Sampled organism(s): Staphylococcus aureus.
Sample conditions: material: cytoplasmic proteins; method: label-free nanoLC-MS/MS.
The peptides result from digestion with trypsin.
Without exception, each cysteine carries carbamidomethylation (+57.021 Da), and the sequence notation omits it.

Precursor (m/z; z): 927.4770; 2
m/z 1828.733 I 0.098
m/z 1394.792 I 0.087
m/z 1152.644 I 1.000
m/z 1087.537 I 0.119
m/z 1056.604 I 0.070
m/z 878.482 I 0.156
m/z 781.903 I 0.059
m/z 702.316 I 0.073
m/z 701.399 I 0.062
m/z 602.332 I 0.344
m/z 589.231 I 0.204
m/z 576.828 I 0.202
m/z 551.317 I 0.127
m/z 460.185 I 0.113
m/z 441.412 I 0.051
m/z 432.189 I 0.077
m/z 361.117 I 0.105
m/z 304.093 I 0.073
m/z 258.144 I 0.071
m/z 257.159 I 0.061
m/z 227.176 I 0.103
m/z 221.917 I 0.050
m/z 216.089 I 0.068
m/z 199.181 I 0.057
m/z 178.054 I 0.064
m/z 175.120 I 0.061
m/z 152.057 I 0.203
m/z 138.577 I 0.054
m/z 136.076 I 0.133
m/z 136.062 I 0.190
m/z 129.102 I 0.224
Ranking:
1. GDMGVEIPPEKVPMVQK [probable, 90%]
Chemical formula: C81H136N20O25S2
Calculated mass: 1852.9427 Da
Mass error: -1.7 ppm
Source protein: Pyruvate kinase (pyk, Q99TG5)
Residues: 244-260
Organism: Staphylococcus aureus
Measured neutral mass: 1852.939 Da
Annotated peaks: 129.10 y1-H2O; 257.16 y2-H2O; 258.14 y2-NH3; 304.09 b3; 361.12 b4; 432.19 a5; 460.19 b5; 551.32 int(PPEKV); 576.83 y10²⁺; 589.23 b6; 602.33 y5; 701.40 y6; 702.32 b7; 1152.64 y10; 1394.79 y12